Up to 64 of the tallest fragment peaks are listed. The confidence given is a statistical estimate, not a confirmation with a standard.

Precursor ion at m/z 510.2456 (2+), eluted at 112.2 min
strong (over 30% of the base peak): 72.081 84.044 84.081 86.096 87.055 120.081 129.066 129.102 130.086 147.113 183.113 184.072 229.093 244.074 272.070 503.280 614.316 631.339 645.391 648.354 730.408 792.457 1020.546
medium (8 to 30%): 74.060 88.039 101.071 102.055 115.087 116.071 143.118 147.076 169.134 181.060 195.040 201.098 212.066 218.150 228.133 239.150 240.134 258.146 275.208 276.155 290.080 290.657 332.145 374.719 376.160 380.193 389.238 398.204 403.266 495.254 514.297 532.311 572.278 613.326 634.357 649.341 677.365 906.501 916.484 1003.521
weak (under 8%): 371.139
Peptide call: EC(+57.02)VQNLEK
Confidence: 99%
Calculated mass: 1018.4753 Da
Precursor error: +1.3 ppm
Intensity explained: 45%
Bond coverage: 6 of 7
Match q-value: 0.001
Measured neutral mass: 1018.477 Da
Order not fixed by the main ion series: E1-C2
Explained peaks: imm(V) at 72.081; imm(E-H2O) at 84.044; imm(K-NH3) at 84.081; imm(L/I) at 86.096; imm(N) at 87.055; imm(Q) at 101.071; a1 at 102.055; y1-H2O at 129.102; y1-NH3 at 130.086; y1 at 147.113; y2-H2O at 258.146; b2-H2O at 272.070; y2 at 276.155; b2 at 290.080; b3-H2O at 371.139; y3 at 389.238; y4 at 503.280; y5-H2O at 613.326; y5-NH3 at 614.316; y5 at 631.339; y6 at 730.408

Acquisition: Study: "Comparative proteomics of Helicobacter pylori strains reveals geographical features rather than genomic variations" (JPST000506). The study profiles the whole proteomes of 7 Helicobacter pylori strains by LC-MS/MS. It searches the data against a non-redundant tryptic peptide database built from 52 sequenced H. pylori genomes, so that strains without a sequenced genome can also be analysed. Strains are clustered by proteome profile and compared with genome-based clustering, and phosphorylation sites are identified. Sample conditions: organism: Helicobacter pylori. enzyme=trypsin.